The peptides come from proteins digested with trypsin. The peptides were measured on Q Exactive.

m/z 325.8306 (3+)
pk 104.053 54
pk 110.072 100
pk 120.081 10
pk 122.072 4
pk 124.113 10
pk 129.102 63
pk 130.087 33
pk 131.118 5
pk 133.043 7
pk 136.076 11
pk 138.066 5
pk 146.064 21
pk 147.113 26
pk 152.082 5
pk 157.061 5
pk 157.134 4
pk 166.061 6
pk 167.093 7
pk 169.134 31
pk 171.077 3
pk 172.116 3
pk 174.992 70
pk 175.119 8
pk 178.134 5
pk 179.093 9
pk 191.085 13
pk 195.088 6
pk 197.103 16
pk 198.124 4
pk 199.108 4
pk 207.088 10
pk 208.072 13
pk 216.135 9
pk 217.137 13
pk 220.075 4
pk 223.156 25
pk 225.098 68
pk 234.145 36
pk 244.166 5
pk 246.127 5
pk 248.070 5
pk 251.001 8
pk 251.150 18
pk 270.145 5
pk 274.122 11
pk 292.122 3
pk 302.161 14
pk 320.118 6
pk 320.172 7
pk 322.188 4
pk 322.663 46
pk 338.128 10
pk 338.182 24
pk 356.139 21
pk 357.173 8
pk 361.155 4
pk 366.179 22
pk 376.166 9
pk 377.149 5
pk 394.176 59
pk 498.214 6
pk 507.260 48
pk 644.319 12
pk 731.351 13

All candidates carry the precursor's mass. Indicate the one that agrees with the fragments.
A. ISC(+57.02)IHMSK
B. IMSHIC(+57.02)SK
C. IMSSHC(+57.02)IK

Option B.

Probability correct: 99%
Assigned peaks: 110.072 -> H immonium, 225.098 -> internal-SH, 129.102 -> y1-H2O, 394.176 -> y3, 104.053 -> M immonium, 507.260 -> y4, 322.663 -> y5²⁺, 234.145 -> y2, 130.087 -> y1-NH3, 147.113 -> y1, 223.156 -> internal-HI-CO, 338.182 -> internal-SHI, 366.179 -> y6²⁺, 356.139 -> internal-MSH, 251.150 -> internal-HI, 197.103 -> internal-SH-CO, 217.137 -> a2, 731.351 -> y6, 644.319 -> y5, 274.122 -> internal-IC(+57.02), 338.128 -> internal-MSH-H2O, 207.088 -> internal-SH-H2O, 216.135 -> y2-H2O, 376.166 -> y3-H2O, 357.173 -> y6-H2O²⁺, 320.172 -> internal-SHI-H2O, 133.043 -> C(cam) immonium, 498.214 -> internal-SHIC(+57.02), 377.149 -> y3-NH3, 248.070 -> internal-C(+57.02)S, 246.127 -> internal-IC(+57.02)-CO, 220.075 -> internal-C(+57.02)S-CO, 361.155 -> internal-IC(+57.02)S